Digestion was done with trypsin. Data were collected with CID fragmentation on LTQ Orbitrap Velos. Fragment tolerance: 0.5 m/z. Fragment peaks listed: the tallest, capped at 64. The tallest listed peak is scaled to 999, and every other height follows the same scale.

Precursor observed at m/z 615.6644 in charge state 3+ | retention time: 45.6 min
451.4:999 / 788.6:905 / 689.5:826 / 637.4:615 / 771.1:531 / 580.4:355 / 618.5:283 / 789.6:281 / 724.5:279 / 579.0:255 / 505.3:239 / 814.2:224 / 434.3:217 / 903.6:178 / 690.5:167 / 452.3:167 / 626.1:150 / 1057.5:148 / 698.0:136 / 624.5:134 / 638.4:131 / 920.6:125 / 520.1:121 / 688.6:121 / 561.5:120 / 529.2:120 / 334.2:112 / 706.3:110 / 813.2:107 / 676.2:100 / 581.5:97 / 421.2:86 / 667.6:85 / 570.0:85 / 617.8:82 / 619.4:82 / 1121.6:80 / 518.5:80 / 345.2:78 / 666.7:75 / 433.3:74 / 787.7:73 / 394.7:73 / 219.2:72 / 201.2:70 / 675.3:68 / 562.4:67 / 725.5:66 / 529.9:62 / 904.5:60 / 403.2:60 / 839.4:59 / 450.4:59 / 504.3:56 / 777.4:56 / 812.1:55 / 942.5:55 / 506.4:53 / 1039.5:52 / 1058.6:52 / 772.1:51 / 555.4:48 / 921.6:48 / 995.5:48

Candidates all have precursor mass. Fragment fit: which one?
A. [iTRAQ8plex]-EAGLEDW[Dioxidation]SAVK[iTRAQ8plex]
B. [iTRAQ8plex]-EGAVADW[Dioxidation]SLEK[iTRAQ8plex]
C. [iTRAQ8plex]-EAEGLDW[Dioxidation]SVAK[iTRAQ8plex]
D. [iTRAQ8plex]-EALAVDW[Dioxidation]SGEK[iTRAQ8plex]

Selected: D, [iTRAQ8plex]-EALAVDW[Dioxidation]SGEK[iTRAQ8plex].

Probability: 90%
Peak labels: 451.4 y1, 788.6 b5, 689.5 b4, 637.4 y3, 580.4 y2, 618.5 b3, 789.6 b5 iso1, 724.5 y4, 579.0 y7^2, 505.3 b2, 434.3 b1, 903.6 b6, 690.5 b4 iso1, 1057.5 y6, 698.0 b10^2, 624.5 b9-H2O^2, 638.4 y3 iso1, 561.5 b7^2, 529.2 y6^2, 706.3 y10^2, 581.5 y2 iso1, 570.0 y7-H2O^2, 1121.6 b7, 433.3 y1-H2O, 394.7 b5^2, 725.5 y4 iso1, 904.5 b6 iso1, 942.5 y5, 506.4 b2 iso1, 1039.5 y6-H2O, 1058.6 y6 iso1